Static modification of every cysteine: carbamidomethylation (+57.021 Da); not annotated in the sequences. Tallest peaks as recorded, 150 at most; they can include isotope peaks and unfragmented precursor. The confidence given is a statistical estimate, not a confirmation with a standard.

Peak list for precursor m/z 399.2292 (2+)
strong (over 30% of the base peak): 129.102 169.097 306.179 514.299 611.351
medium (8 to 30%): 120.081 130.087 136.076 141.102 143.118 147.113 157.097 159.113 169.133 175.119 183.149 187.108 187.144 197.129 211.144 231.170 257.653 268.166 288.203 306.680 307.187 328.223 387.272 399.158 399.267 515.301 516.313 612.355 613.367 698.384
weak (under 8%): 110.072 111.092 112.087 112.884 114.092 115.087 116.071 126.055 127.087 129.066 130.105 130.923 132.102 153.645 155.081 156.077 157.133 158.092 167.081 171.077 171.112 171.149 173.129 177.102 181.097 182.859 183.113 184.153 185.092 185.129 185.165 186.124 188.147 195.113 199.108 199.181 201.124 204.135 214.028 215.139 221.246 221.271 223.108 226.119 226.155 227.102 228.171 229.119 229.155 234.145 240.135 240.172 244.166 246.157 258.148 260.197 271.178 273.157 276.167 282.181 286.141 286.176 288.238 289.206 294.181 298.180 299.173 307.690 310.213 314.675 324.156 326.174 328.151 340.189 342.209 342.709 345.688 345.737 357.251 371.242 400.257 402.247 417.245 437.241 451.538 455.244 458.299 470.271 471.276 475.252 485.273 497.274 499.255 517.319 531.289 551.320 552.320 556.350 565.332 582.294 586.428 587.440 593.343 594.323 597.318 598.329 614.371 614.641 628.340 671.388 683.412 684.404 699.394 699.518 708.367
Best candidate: VSPPELR (prob. 99%)
Mods: none; Chemical formula: C35H60N10O11; Precursor mass error: -0.6 ppm; Share of listed intensity explained: 49%; Bonds covered: 6 of 6; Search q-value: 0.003; Organism: Saccharomyces cerevisiae; Neutral mass: 796.444 Da; Termini: one end was not made by the enzyme
Fragment matches: 112.087 (R-NH3 immonium) | 157.097 (internal SP-CO) | 158.092 (y1-NH3) | 159.113 (a2) | 167.081 (internal SP-H2O) | 169.097 (b2-H2O) | 175.119 (y1) | 185.092 (internal SP) | 187.108 (b2) | 195.113 (internal PP) | 199.108 (internal PE-CO) | 227.102 (internal PE) | 257.653 (y4²⁺) | 271.178 (y2-NH3) | 288.203 (y2) | 289.206 (y2 isotope) | 306.179 (y5²⁺) | 306.680 (y5²⁺ isotope) | 324.156 (internal PPE) | 340.189 (internal PEL) | 417.245 (y3) | 437.241 (internal PPEL) | 497.274 (y4-NH3) | 514.299 (y4) | 515.301 (y4 isotope) | 593.343 (y5-H2O) | 594.323 (y5-NH3) | 611.351 (y5) | 612.355 (y5 isotope) | 698.384 (y6) | 699.394 (y6 isotope)

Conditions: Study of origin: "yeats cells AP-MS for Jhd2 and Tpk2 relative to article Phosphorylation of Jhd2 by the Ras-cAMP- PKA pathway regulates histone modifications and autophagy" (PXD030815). Source species: Saccharomyces cerevisiae. The sample was digested using trypsin. How were the spectra acquired? On Q Exactive HF, using HCD.